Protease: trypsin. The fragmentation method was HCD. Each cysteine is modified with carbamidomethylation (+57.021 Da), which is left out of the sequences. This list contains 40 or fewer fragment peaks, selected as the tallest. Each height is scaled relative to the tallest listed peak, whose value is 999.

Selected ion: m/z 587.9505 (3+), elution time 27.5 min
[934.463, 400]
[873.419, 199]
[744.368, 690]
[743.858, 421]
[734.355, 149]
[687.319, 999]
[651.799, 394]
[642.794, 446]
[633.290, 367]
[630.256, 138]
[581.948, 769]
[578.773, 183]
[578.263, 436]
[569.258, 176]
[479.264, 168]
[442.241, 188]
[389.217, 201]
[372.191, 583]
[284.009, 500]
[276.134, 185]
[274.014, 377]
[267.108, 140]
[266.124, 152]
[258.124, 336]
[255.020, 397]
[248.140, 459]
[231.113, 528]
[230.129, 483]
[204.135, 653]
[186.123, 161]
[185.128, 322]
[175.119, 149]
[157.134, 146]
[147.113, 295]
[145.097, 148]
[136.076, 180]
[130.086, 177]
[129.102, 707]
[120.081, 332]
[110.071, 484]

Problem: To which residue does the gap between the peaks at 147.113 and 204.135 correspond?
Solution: With a residue mass of 57.021, glycine (G) matches the gap of 57.022.

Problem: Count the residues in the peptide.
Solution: 14 residues long.

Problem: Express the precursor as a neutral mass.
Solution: The value is 1760.830 Da, the product of (m/z − 1.00728) and 3.

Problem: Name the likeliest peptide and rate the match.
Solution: QFLAEYHEHQM(ox)KGK 99%

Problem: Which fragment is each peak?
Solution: 110.071 is Imm-H; 120.081 is Imm-F; 129.102 is y1-H2O; 130.086 is y1-NH3; 136.076 is Imm-Y; 147.113 is y1; 157.134 is internal LA-CO; 185.128 is internal LA; 186.123 is y2-H2O; 204.135 is y2; 248.140 is a2; 258.124 is b2-H2O; 266.124 is internal HQ; 267.108 is internal HE; 276.134 is b2; 372.191 is b3-NH3; 389.217 is b3; 442.241 is b4-H2O; 479.264 is y4; 569.258 is b9-H2O^2+; 578.263 is b9^2+; 581.948 is prec-H2O^3+; 633.290 is b10-H2O^2+; 642.794 is y10-H2O^2+; 651.799 is y10^2+; 687.319 is y11^2+; 734.355 is b6-H2O; 743.858 is y12^2+; 873.419 is y7